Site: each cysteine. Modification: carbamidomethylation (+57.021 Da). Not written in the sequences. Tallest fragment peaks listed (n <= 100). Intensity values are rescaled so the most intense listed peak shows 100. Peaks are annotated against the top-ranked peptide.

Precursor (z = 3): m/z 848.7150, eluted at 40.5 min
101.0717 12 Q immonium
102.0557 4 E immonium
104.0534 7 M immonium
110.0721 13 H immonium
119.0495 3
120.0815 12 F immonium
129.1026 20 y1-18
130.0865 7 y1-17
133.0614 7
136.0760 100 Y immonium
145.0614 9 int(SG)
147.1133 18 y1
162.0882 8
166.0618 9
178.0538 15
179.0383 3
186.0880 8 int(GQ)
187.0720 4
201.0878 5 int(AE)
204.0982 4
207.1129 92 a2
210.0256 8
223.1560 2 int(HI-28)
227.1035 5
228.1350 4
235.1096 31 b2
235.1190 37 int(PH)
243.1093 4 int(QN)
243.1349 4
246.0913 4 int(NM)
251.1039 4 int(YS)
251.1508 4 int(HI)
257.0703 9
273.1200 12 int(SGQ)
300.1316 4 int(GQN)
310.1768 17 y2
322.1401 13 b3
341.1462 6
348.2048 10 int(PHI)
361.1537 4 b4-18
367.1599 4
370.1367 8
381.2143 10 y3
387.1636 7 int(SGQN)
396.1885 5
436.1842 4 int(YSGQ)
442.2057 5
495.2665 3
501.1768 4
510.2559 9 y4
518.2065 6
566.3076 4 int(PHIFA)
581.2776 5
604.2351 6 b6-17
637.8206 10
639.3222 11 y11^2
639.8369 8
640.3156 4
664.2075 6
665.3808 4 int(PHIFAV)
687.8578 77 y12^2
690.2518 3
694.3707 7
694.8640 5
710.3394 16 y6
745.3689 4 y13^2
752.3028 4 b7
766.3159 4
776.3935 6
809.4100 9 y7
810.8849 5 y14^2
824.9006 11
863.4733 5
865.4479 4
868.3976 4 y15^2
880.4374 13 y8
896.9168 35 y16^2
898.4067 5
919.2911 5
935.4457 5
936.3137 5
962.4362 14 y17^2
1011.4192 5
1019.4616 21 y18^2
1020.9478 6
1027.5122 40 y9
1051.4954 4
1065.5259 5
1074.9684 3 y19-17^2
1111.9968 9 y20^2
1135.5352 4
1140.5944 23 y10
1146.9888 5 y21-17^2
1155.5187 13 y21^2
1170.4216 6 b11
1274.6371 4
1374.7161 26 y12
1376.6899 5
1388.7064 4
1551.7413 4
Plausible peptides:
- AYSGQNMGDMDPHIFAVAEEAYK - 99%
Modified residues: none
Formula: C111H162N28O37S2
Backbone bonds with an ion: 19 of 22
Measured neutral mass: 2543.123 Da
Residues whose order the peaks leave open: A1-Y2, G4-Q5, A18-E19

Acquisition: Taxonomy: Homo sapiens. How were the ions fragmented? By HCD.